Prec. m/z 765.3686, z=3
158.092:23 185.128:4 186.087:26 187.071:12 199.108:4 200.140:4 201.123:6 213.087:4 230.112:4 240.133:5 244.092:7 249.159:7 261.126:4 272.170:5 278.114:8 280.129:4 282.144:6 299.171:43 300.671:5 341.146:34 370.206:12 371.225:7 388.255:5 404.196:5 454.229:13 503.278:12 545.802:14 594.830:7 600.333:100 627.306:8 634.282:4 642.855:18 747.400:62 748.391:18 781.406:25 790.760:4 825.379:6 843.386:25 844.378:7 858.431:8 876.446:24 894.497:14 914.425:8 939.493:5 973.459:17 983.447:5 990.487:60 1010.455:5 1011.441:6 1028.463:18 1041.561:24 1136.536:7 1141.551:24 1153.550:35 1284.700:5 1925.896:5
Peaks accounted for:
388.255: y3
503.278: y4
600.333: y5
300.671: y5(2+)
747.400: y6
876.446: y7
990.487: y8
1153.550: y9
186.087: b2
299.171: b3
370.206: b4
627.306: b6
843.386: b8
914.425: b9
1028.463: b10
1141.551: b11
371.225: y3-NH3
858.431: y7-H2O
973.459: y8-NH3
1136.536: y9-NH3
282.144: b3-NH3
825.379: b8-H2O
1010.455: b10-H2O
1011.441: b10-NH3
158.092: a2
185.128: internal AL
213.087: internal PD
244.092: internal NE
278.114: internal YN
341.146: internal PDQ
454.229: internal PDQI
Peptide call: NALAQESEANLYNEFPDQIK (prob. 99%)
Mods: none
Theoretical neutral mass: 2293.0863 Da
Precursor error: -1.0 ppm
Intensity explained: 74%
Bonds covered: 14 of 19
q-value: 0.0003
Neutral mass: 2293.084 Da

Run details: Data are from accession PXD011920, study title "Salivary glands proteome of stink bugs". The sample: material: salivary glands (mature females); extract: soluble protein, trypsin digest. Digested with trypsin. Instrument = Q Exactive Plus.